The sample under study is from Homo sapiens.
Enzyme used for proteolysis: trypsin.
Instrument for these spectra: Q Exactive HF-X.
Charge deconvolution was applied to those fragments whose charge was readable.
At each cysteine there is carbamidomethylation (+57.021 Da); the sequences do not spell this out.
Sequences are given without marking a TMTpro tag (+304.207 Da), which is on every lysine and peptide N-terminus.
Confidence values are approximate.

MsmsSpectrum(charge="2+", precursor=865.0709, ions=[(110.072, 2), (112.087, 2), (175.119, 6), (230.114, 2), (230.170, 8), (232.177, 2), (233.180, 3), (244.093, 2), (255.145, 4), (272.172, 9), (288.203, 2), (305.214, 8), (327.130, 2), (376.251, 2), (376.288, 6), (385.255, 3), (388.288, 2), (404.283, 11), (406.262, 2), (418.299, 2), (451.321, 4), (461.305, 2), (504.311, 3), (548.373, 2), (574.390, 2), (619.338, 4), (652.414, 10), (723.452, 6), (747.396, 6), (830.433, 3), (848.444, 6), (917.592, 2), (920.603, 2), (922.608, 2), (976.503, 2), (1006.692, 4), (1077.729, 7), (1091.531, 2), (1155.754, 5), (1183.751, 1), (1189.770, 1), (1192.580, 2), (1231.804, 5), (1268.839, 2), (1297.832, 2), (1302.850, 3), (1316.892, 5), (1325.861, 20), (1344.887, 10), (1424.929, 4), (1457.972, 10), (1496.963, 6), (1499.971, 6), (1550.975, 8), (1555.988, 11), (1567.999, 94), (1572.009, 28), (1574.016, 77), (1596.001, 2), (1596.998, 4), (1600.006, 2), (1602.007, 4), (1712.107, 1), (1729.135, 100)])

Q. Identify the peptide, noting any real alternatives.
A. {"VGLKAPGIIPR": "99%"}

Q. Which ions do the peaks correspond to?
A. 1729.135 is precursor, 1325.861 is y10, 404.283 is b1, 1344.887 is b8, 652.414 is y6, 1457.972 is b9, 272.172 is y2, 305.214 is intact tag, 1077.729 is b5, 175.119 is y1, 723.452 is y7, 376.288 is a1, 1231.804 is b7, 1316.892 is a8, 1155.754 is y8, 1006.692 is b4, 255.145 is y2-17, 385.255 is y3, 574.390 is b3, 461.305 is b2, 1268.839 is y9, 112.087 is imm(R-17)